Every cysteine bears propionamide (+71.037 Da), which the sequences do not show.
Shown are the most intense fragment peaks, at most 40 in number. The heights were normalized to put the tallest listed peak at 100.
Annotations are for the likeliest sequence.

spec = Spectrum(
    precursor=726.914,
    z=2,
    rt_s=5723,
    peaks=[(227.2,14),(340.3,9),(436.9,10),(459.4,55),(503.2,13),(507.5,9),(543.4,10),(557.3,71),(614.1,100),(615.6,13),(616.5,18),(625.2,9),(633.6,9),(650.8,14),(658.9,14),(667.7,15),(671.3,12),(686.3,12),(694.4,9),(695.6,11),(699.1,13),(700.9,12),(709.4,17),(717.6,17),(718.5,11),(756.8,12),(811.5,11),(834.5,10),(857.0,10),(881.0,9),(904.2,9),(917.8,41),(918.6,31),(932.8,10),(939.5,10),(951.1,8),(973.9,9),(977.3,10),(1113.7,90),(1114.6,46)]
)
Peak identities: 227.2: b2, 340.3: b3, 459.4: y8²⁺, 557.3: y10²⁺, 614.1: y11²⁺, 615.6: b6-H2O, 633.6: b6, 917.8: y8, 1113.7: y10, 1114.6: y10 iso1
Best match: LIIPVPASENPFR
Match probability: 65%
Alternative assignments: none
Measured neutral mass: 1451.813 Da

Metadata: In terms of species, the sample is from Homo sapiens. Sample conditions: material: neurons. The enzyme used for digestion was trypsin. Acquired on LTQ Orbitrap Velos with CID. Fragments were measured at unit resolution, so match them within 0.5 m/z.